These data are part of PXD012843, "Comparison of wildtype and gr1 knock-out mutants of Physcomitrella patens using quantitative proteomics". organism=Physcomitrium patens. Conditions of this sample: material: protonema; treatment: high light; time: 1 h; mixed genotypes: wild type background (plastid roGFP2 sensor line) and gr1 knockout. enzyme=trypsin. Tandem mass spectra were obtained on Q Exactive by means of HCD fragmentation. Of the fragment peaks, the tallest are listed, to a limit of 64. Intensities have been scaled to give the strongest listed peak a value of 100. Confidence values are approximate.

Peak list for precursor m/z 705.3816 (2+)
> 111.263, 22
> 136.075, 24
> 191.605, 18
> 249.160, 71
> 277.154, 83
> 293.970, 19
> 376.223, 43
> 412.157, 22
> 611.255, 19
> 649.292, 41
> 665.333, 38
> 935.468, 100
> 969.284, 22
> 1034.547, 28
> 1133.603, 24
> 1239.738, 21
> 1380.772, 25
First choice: YIVVGGGVAGGYAAR - high
Elemental formula: C64H100N18O18
Monoisotopic mass: 1408.7463 Da
Mass error: +1.7 ppm
Matched intensity: 62%
Bond coverage: 4 of 14
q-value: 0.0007
Precursor neutral mass: 1408.749 Da
Order taken from the database: Y1-I2, G5-V8, A9-R15
Ions assigned:
136.075: Y immonium
249.160: a2
277.154: b2
376.223: b3
665.333: y7
935.468: y11
1133.603: y13